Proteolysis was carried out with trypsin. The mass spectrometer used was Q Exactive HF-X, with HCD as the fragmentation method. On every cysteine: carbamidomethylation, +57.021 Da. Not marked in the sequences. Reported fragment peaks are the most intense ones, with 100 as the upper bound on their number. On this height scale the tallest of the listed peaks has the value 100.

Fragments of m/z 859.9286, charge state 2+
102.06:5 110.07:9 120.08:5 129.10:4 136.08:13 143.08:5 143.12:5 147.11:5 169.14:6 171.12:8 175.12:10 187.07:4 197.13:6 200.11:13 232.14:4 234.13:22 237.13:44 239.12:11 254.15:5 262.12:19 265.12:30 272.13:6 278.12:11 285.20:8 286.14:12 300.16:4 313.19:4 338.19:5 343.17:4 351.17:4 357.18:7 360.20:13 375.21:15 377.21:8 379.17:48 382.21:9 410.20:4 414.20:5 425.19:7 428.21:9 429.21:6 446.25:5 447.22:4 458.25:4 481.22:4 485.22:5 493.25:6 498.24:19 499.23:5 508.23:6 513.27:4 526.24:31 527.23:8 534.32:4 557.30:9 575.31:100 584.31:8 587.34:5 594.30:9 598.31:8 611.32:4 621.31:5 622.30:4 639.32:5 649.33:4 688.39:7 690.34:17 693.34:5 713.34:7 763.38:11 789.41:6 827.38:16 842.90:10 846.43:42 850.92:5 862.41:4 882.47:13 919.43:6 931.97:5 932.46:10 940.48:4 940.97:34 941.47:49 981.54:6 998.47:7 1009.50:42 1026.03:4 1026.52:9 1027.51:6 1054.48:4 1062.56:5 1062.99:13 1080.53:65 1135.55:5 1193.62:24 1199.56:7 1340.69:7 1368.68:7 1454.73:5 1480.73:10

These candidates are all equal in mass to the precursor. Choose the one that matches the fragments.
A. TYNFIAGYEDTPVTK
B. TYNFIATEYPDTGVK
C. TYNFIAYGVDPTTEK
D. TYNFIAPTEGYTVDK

C fits best. How many b and y ions does each candidate match? 11 for A, 10 for B, 15 for C and 10 for D.

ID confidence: very strong
Explained peaks: 102.06 imm(E); 120.08 imm(F); 129.10 y1-H2O; 136.08 imm(Y); 147.11 y1; 234.13 internal NF-CO; 237.13 a2; 262.12 internal NF; 265.12 b2; 272.13 internal GVD; 278.12 internal YN; 300.16 internal PTT; 351.17 a3; 375.21 internal NFI; 377.21 y3; 379.17 b3; 425.19 internal YNF; 446.25 internal NFIA; 498.24 a4; 508.23 b4-H2O; 526.24 b4; 557.30 y5-H2O; 575.31 y5; 611.32 a5; 621.31 b5-H2O; 622.30 b5-NH3; 639.32 b5; 690.34 y6; 789.41 y7; 846.43 y8; 850.92 p-H2O^2; 1009.50 y9; 1080.53 y10; 1193.62 y11; 1340.69 y12; 1454.73 y13
Probably co-isolated: AAGLDVGLPVGQMGNSEVGHTNIGAGR/3 at m/z 859.78, with 143.08 b2; 175.12 y1; 200.11 b3; 232.14 y2; 313.19 b4; 360.20 y4; 584.31 b7; 688.39 y7; 882.47 y9; 981.54 y10; 1368.68 y14